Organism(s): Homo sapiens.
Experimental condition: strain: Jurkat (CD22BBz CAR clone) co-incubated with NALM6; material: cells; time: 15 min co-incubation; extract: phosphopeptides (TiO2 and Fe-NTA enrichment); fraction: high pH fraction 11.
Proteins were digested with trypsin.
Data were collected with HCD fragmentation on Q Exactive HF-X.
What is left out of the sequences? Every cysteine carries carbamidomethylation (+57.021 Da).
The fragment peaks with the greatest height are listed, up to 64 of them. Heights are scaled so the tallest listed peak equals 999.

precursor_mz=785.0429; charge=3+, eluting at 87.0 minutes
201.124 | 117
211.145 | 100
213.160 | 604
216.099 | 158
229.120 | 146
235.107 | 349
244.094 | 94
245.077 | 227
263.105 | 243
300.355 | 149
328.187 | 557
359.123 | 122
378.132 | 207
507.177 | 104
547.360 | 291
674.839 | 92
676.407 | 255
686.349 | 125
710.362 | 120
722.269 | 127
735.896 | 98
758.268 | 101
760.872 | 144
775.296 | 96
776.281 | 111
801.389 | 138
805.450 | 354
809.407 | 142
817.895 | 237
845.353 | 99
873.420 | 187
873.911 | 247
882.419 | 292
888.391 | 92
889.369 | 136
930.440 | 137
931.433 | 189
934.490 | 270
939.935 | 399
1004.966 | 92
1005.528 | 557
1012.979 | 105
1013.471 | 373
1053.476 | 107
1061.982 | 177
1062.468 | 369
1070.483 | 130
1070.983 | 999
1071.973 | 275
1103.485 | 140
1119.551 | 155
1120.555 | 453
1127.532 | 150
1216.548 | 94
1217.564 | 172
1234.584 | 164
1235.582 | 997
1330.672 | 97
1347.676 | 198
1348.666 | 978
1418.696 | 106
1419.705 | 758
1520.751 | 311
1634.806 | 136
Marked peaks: y4 = 547.360, y5 = 676.407, y6 = 805.450, y7 = 934.490, y8 = 1005.528, y9 = 1120.555, y10 = 1235.582, y11 = 1348.666, y11^2 = 674.839, y12 = 1419.705, y12^2 = 710.362, y13 = 1520.751, y13^2 = 760.872, y14 = 1634.806, y14^2 = 817.895, y15^2 = 882.419, y16^2 = 939.935, y17^2 = 1013.471, y18^2 = 1070.983, y19^2 = 1127.532, b2 = 213.160, b3 = 328.187, y10-H2O = 1217.564, y11-H2O = 1330.672, y15-H2O^2 = 873.420, y15-NH3^2 = 873.911, y16-NH3^2 = 931.433, y17-NH3^2 = 1004.966, y18-H2O^2 = 1061.982, y18-NH3^2 = 1062.468, b11-NH3 = 1216.548, internal-ID-CO = 201.124, internal-NT = 216.099, internal-ID = 229.120, internal-SF = 235.107, internal-EN = 244.094, internal-DE = 245.077, internal-DF = 263.105, internal-DEN = 359.123, internal-DFD = 378.132, internal-DFDE = 507.177
Plausible peptides: {"VIDFDENTALDDAEEESFR(+6)K(+4)": "99%"}
Modifications: a heavy SILAC label on R19 and a SILAC label on K20; Formula: C94[13C]6H147[2H]4N25O40; Calculated monoisotopic mass: 2352.1003 Da; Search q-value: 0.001; Order not fixed by the main ion series: S17-K20